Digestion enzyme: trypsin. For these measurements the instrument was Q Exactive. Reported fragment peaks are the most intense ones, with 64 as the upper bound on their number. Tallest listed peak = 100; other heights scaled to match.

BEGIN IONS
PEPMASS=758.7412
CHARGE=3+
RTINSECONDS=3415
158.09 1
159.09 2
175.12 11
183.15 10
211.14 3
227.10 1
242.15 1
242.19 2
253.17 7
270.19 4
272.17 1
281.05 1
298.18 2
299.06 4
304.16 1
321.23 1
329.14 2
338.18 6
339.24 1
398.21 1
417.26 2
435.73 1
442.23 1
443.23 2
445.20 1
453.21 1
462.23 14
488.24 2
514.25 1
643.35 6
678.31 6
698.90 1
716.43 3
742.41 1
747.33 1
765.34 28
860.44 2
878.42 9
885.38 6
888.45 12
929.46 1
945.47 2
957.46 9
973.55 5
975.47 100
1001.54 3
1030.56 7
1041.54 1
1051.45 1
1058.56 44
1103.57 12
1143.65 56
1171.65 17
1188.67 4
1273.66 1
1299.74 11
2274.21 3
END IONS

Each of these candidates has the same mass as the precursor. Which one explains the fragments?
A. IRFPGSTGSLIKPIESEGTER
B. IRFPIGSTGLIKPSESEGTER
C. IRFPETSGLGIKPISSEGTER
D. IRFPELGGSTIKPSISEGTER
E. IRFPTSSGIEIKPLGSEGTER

C: IRFPETSGLGIKPISSEGTER.

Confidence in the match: firm
Fragment matches: y1-NH3 = 158.09; y1 = 175.12; int(PI-CO) = 183.15; int(PI) = 211.14; int(PE) = 227.10; int(IK) = 242.19; b2-NH3 = 253.17; b2 = 270.19; int(PIS) = 298.18; y2 = 304.16; int(IKP) = 339.24; b3 = 417.26; b8-H2O 2+ = 435.73; y4-NH3 = 445.20; y4 = 462.23; y9 2+ = 488.24; int(PISSE) = 514.25; b5 = 643.35; y6 = 678.31; b13 2+ = 698.90; y7-H2O = 747.33; y7 = 765.34; y8 = 878.42; b8 = 888.45; y9-H2O = 957.46; a9 = 973.55; y9 = 975.47; b9 = 1001.54; a10 = 1030.56; b10-NH3 = 1041.54; b10 = 1058.56; y10 = 1103.57; a11 = 1143.65; b11 = 1171.65; y12 = 1273.66; b12 = 1299.74; parent = 2274.21